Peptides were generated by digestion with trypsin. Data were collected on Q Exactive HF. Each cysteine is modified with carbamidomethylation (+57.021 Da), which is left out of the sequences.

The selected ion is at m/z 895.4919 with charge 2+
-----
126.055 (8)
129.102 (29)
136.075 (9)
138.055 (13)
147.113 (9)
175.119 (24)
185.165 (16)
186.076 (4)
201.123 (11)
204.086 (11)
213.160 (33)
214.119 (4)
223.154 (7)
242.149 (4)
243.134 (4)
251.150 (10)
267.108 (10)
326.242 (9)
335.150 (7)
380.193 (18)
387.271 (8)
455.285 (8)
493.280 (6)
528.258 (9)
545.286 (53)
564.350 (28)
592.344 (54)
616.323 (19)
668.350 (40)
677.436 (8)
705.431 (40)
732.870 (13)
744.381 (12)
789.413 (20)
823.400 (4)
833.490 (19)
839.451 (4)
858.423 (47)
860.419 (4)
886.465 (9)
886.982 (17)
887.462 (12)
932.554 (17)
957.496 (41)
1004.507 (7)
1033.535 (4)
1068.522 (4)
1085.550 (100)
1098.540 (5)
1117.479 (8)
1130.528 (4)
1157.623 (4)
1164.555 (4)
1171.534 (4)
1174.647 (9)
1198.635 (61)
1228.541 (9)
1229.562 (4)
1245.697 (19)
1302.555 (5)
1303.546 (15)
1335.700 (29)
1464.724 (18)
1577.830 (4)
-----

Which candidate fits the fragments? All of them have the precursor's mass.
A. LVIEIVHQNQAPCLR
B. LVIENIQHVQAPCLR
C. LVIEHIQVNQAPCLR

C (LVIEHIQVNQAPCLR).

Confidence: near certain
Annotation: 175.119: y1; 545.286: y4; 616.323: y5; 744.381: y6; 858.423: y7; 957.496: y8; 1085.550: y9; 1198.635: y10; 1335.700: y11; 668.350: y11²⁺; 1464.724: y12; 732.870: y12²⁺; 1577.830: y13; 789.413: y13²⁺; 213.160: b2; 326.242: b3; 455.285: b4; 592.344: b5; 705.431: b6; 833.490: b7; 932.554: b8; 1174.647: b10; 1245.697: b11; 528.258: y4-NH3; 1068.522: y9-NH3; 1157.623: b10-NH3; 185.165: a2; 564.350: a5; 677.436: a6; 886.982: precursor-NH3²⁺; 214.119: int(VN); 223.154: int(HI-CO); 242.149: int(IQ); 243.134: int(IE); 251.150: int(HI); 267.108: int(EH); 380.193: int(IEH); 493.280: int(IEHI)